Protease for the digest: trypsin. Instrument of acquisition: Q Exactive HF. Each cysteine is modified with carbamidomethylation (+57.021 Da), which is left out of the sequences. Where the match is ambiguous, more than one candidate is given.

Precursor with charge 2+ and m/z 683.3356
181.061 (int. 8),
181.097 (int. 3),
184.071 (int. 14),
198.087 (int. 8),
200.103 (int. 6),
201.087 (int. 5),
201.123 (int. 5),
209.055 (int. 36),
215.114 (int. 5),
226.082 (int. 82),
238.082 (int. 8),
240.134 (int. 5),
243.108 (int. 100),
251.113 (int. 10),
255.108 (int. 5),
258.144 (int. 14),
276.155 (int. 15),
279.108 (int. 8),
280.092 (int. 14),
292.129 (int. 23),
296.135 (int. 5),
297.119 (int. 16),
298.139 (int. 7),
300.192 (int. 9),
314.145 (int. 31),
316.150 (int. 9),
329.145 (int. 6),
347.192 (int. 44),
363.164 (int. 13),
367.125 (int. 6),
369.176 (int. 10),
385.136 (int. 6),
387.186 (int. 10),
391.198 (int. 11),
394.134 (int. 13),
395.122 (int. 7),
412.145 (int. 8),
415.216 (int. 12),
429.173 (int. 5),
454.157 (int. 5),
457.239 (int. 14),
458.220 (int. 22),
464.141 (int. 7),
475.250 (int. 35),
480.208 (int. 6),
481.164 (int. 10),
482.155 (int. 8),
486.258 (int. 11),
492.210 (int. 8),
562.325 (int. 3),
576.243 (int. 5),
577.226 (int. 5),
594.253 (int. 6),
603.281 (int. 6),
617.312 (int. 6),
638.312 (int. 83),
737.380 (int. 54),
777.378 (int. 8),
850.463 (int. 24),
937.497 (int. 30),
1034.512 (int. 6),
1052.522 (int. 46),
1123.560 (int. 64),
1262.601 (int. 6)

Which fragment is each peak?
mz,ion
200.10,internal QA
201.09,internal AE
201.12,internal SL
215.11,a2
226.08,b2-NH3
243.11,b2
258.14,y2-H2O
276.16,y2
292.13,internal YQ
296.14,b3-H2O
297.12,b3-NH3
298.14,internal DSL-H2O
300.19,internal SLV
314.15,b3
316.15,internal DSL
329.15,internal QAE
347.19,y3
363.16,internal YQA
387.19,internal ADSL
391.20,internal VYQ
412.15,b4-NH3
415.22,internal DSLV
429.17,b4
457.24,y4-H2O
458.22,y4-NH3
475.25,y4
492.21,internal YQAE
617.31,y11-H2O^2+
638.31,y5
737.38,y6
850.46,y7
937.50,y8
1034.51,y9-H2O
1052.52,y9
1123.56,y10

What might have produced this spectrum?
NQADSLVYQAEK
Conf.: near certain

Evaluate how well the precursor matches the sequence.
With a calculated m/z of 683.3359, the error comes to -0.4 ppm.

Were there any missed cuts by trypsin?
Count: 0.

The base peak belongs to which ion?
Peak at m/z 243.108, assigned b2: the first 2 residues (NQ), charge 1+.